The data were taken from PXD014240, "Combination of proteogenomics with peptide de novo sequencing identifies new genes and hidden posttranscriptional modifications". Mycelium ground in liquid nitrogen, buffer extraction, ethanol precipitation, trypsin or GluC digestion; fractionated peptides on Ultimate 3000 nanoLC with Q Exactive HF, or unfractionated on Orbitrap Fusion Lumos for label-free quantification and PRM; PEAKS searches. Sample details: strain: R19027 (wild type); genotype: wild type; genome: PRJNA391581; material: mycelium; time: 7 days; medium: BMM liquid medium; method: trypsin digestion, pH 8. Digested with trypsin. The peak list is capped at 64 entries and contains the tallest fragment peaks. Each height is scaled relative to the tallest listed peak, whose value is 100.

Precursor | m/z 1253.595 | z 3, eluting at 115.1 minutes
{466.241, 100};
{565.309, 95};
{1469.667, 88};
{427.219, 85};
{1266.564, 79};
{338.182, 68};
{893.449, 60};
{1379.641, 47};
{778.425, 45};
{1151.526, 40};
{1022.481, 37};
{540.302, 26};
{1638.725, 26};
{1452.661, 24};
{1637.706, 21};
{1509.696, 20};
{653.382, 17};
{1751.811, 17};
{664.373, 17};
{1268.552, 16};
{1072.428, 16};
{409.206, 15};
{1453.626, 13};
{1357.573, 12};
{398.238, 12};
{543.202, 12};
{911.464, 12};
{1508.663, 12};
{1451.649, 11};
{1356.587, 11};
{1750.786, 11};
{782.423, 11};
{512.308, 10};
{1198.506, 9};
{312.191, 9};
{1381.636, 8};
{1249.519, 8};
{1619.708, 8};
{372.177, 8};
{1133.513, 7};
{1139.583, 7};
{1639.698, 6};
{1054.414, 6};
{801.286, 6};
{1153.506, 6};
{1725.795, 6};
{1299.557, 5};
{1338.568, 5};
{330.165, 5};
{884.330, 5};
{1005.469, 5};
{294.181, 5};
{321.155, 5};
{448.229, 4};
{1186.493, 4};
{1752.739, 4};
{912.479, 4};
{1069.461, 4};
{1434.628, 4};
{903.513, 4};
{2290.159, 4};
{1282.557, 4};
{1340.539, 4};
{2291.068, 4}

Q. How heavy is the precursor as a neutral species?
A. Mass (neutral) 3757.763 Da, computed as (m/z − 1.00728) × 3.

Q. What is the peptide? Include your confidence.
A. VIANPDGGTDEETGLPITDIIEELDEEDNVVQYR (prob. 0.99)

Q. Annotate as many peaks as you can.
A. 294.181 (PIT-H2O internal) | 312.191 (PIT internal) | 321.155 (y2-NH3) | 330.165 (ITD internal) | 338.182 (y2) | 372.177 (IEE internal) | 398.238 (b4) | 427.219 (PITD internal) | 448.229 (y3-H2O) | 466.241 (y3) | 540.302 (PITDI internal) | 543.202 (PDGGTD internal) | 565.309 (y4) | 653.382 (PITDII internal) | 664.373 (y5) | 778.425 (y6) | 893.449 (y7) | 1005.469 (y8-NH3) | 1022.481 (y8) | 1069.461 (b11) | 1133.513 (y9-H2O) | 1151.526 (y9) | 1198.506 (b12) | 1249.519 (y10-NH3) | 1266.564 (y10) | 1282.557 (b13-NH3) | 1299.557 (b13) | 1338.568 (b14-H2O) | 1356.587 (b14) | 1379.641 (y11) | 1451.649 (b15-H2O) | 1452.661 (b15-NH3) | 1469.667 (b15) | 1508.663 (y12) | 1509.696 (y26-NH3++) | 1619.708 (y13-H2O) | 1637.706 (y13) | 1750.786 (y14)

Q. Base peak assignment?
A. The ion y3 accounts for m/z 466.241: the last 3 residues (QYR), charge 1+.

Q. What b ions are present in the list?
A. b4, b11, b12, b13, b14 and b15.